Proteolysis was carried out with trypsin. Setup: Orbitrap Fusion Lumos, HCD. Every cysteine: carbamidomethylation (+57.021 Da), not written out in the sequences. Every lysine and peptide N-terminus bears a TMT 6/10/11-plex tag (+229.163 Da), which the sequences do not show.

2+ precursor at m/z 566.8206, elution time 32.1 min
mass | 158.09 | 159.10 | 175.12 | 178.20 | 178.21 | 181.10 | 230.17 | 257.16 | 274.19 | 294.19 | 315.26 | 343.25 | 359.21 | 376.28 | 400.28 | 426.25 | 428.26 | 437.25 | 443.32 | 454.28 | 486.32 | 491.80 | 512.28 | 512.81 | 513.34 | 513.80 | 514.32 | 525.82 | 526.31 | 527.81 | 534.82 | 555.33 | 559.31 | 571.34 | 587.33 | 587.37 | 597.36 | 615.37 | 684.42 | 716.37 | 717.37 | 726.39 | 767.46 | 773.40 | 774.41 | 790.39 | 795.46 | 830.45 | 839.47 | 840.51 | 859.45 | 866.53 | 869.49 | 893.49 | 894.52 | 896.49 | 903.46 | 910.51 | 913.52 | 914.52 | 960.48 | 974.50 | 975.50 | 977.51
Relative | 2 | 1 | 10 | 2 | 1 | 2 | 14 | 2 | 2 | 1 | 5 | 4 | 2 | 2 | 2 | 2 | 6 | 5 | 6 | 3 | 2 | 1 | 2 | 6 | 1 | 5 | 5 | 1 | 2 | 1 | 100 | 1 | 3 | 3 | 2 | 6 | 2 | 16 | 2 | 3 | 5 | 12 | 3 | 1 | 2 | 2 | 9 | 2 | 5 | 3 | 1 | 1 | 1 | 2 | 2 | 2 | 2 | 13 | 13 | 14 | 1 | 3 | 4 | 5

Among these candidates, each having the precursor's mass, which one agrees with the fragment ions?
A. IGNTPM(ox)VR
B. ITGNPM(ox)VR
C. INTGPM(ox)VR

Answer: A
Matching the b and y ions to the spectrum gives 8 for A, 6 for B and 6 for C.

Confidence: 0.99
Interpreted peaks:
158.09 y1-NH3
175.12 y1
230.17 whole tag
257.16 y2-NH3
274.19 y2
315.26 a1
343.25 b1
400.28 b2
454.28 y4-CH4SO
486.32 a3
514.32 b3
534.82 p-CH4SO²⁺
555.33 y5-CH4SO
587.37 a4
597.36 b4-H2O
615.37 b4
726.39 y7-CH4SO
790.39 y7
795.46 b6-CH4SO
859.45 b6
894.52 b7-CH4SO